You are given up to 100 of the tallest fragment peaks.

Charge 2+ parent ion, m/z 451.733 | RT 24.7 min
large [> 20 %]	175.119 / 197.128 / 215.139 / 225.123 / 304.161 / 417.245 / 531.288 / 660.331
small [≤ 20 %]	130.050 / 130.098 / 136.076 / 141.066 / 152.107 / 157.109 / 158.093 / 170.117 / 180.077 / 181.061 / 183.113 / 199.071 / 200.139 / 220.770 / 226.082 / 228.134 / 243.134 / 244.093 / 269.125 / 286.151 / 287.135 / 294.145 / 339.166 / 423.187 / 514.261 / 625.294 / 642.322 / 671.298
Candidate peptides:
1. ELENLER - 99%
Modifications: none
Molecular formula: C37H63N11O15
Calculated monoisotopic mass: 901.4505 Da
Bonds covered: 5 of 6
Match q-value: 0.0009
Measured neutral mass: 901.451 Da
Annotated peaks:
  157.109 y1-H2O
  158.093 y1-NH3
  175.119 y1
  200.139 internal NL-CO
  215.139 a2
  225.123 b2-H2O
  226.082 internal EN-H2O
  228.134 internal NL
  243.134 b2
  244.093 internal EN
  286.151 y2-H2O
  287.135 y2-NH3
  304.161 y2
  417.245 y3
  514.261 y4-NH3
  531.288 y4
  642.322 y5-H2O
  660.331 y5

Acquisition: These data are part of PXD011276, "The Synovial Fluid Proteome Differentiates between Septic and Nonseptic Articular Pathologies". Sampled organism(s): Equus caballus. Synovial fluid treated with hyaluronidase, low-abundance proteins enriched with ProteoMiner beads, on-bead trypsin digestion with RapiGest; nano-LC C18 2 h gradient, Q Exactive HF positive DDA top12 HCD; Progenesis QI label-free quantification. Conditions of this sample: material: synovial fluid; health: healthy; collection: post mortem, abattoir; extract: ProteoMiner low-abundance protein enrichment, on-bead tryptic digest. The digesting enzyme was trypsin.